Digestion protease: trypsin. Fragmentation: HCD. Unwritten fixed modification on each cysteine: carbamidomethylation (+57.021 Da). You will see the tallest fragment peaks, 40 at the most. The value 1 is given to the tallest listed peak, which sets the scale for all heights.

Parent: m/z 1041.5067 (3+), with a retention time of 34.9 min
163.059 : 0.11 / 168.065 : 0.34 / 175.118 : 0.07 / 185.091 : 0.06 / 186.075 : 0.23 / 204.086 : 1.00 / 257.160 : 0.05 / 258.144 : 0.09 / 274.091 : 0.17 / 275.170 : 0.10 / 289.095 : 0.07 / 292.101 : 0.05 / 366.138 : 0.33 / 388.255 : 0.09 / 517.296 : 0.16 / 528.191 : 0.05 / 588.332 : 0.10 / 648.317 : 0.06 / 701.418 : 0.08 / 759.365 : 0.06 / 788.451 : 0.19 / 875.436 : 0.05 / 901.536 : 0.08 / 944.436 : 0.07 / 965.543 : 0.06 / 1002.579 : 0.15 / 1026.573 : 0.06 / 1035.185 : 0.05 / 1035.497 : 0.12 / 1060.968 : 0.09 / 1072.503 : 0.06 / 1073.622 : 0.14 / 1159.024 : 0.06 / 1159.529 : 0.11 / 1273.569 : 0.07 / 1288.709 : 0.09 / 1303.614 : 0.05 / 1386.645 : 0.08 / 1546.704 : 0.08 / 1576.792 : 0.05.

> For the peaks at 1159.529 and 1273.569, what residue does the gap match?
Observed 114.040, residue mass 114.043, matched to asparagine (N).

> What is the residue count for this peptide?
Residues: 29.

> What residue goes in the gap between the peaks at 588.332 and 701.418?
The gap amounts to 113.086; the matching residue is leucine or isoleucine (L/I) at residue mass 113.084.

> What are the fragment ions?
275.170 y2
388.255 y3
517.296 y4
588.332 y5
701.418 y6
788.451 y7
901.536 y8
1002.579 y9
1073.622 y10
1288.709 y12
1576.792 y14
759.365 b7
944.436 b9
1072.503 b10
1159.529 b11
1273.569 b12
1546.704 b15
257.160 y2-H2O
258.144 y2-NH3
1035.497 parent-H2O 3+

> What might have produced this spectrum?
LPSSSTWGQQSNTTACQSQATLSLAEIQK
Conf.: 99%